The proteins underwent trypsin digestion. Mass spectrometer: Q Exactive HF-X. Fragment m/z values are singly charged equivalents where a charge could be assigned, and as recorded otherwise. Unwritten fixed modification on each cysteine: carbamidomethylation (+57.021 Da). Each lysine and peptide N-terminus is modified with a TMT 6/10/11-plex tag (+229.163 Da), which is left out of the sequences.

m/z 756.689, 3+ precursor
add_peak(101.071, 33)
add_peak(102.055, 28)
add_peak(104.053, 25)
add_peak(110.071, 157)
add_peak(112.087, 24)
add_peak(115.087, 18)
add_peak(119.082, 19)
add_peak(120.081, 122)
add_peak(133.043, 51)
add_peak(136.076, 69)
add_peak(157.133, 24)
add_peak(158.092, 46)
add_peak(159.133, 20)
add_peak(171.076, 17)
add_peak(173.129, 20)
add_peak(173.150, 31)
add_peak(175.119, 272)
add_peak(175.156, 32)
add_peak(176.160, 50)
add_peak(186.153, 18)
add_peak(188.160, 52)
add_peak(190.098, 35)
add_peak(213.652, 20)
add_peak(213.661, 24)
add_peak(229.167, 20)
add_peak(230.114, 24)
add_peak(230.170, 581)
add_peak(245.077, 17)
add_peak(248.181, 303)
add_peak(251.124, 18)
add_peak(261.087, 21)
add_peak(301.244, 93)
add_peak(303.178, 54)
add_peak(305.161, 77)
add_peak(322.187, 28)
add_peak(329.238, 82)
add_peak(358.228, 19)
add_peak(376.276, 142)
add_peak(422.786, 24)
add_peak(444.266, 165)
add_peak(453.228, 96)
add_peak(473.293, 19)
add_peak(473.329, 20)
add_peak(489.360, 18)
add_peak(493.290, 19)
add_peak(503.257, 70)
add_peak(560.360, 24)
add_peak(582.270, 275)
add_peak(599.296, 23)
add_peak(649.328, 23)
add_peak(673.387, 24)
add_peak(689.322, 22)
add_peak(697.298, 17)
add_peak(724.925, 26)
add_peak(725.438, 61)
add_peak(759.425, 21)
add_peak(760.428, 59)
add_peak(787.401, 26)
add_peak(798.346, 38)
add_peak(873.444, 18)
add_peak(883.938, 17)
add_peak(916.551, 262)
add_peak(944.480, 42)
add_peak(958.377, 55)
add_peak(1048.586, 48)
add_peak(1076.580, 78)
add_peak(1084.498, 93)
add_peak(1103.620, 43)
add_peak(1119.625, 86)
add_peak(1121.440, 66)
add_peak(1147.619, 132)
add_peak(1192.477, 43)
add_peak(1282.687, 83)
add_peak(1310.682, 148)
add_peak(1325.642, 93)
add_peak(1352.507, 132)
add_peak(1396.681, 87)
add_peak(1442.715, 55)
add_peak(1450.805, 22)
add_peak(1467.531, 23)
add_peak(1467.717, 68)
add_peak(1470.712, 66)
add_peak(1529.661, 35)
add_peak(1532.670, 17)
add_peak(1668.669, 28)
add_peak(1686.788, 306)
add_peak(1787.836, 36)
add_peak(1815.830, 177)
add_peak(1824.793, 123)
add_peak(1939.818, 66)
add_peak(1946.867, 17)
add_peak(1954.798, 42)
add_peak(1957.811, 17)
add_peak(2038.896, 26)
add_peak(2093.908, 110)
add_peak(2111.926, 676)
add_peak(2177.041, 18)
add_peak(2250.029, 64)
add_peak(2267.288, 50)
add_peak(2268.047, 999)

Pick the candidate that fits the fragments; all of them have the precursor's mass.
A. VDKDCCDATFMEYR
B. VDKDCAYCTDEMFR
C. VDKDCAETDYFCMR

Selected: B, VDKDCAYCTDEMFR.

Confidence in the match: 99%
Fragment matches: Imm-E (102.055), Imm-M (104.053), Imm-R-NH3 (112.087), Imm-F (120.081), Imm-C(cam) (133.043), Imm-Y (136.076), y1-NH3+ (158.092), y1+ (175.119), intact tag (230.170), a1+ (301.244), y2-NH3+ (305.161), y2+ (322.187), b1+ (329.238), b2+ (444.266), y3+ (453.228), y4+ (582.270), y5+ (697.298), y6+ (798.346), b4+ (916.551), y7+ (958.377), a5+ (1048.586), b5+ (1076.580), a6+ (1119.625), y8+ (1121.440), b6+ (1147.619), y9+ (1192.477), a7+ (1282.687), b7+ (1310.682), y10+ (1352.507), a8+ (1442.715), y11+ (1467.531), b8+ (1470.712), b10+ (1686.788), a11+ (1787.836), b11+ (1815.830), y12+ (1824.793), y13+ (1939.818), b12+ (1946.867), precursor+ (2268.047)